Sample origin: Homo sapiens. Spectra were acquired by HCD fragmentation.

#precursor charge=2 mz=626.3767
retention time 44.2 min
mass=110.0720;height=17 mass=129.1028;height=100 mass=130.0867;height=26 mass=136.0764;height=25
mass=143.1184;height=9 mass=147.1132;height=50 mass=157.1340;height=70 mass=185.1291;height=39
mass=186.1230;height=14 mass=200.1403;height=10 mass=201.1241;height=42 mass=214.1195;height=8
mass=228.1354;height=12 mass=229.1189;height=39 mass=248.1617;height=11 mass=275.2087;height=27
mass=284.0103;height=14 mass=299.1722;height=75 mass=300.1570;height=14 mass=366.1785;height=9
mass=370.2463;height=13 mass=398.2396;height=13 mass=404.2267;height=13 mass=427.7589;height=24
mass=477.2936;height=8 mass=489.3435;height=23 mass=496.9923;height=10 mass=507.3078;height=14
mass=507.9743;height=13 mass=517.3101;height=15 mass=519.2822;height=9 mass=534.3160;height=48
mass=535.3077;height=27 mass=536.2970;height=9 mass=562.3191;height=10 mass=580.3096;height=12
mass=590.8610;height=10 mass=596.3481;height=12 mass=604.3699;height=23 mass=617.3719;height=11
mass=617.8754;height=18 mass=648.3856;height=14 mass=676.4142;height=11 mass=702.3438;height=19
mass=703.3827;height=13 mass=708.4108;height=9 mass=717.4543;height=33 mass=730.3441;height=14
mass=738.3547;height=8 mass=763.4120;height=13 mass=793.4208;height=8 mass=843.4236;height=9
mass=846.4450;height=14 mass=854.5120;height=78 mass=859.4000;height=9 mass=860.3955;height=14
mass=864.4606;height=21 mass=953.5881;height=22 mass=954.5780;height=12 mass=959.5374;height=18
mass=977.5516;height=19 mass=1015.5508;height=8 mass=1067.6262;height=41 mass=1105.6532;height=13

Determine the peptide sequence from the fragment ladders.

Precursor neutral mass is 1250.739 Da (m/z 626.3767, charge state 2+).

The y series goes from the C-terminus, and its starting value is water plus a proton (19.018):
y1 147.1132: +128.0954 = K
y2 275.2087: +128.0955 = K
y4 489.3435: +214.1348 = tentatively L/I + T, order unknown
y5 604.3699: +115.0264 = D
y6 717.4543: +113.0844 = L/I
y7 854.5120: +137.0577 = H
y8 953.5881: +99.0761 = V
y9 1067.6262: +114.0381 = N
The whole peptide (MH+) lies 184.12 above the last y ion, matching tentatively A + L/I, order unknown

From the N-terminus, the b series, with one proton (1.007) as its origin:
b2 185.1291: +184.1218 = tentatively A + L/I, order unknown
b3 299.1722: +114.0431 = N
b4 398.2396: +99.0674 = V
b6 648.3856: +250.1460 = tentatively H + L/I, order unknown
b7 763.4120: +115.0264 = D
b8 864.4606: +101.0486 = T
b9 977.5516: +113.0910 = L/I
Between the last b ion and the whole peptide (MH+ - H2O): 256.18 = maybe K + K

These steps get as far as {184.1218}NVHLDTLKK, leaving the gaps open. L is written for L/I.

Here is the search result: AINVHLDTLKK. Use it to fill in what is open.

AI weighs 184.121, for the gap of 184.1218.
Calculated mass 1250.735 Da; observed 1250.739 Da.

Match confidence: 0.99
Assigned peaks:
147.1132: y1
275.2087: y2
489.3435: y4
604.3699: y5
717.4543: y6
854.5120: y7
427.7589: y7++
953.5881: y8
477.2936: y8++
1067.6262: y9
534.3160: y9++
590.8610: y10++
185.1291: b2
299.1722: b3
398.2396: b4
648.3856: b6
763.4120: b7
864.4606: b8
977.5516: b9
129.1028: y1-H2O
130.0867: y1-NH3
846.4450: b8-H2O
959.5374: b9-H2O
157.1340: a2
370.2463: a4
617.3719: precursor-H2O++
186.1230: internal NV-CO
200.1403: internal IN-CO
201.1241: internal LD-CO
214.1195: internal NV
228.1354: internal IN
229.1189: internal LD
366.1785: internal HLD
110.0720: H immonium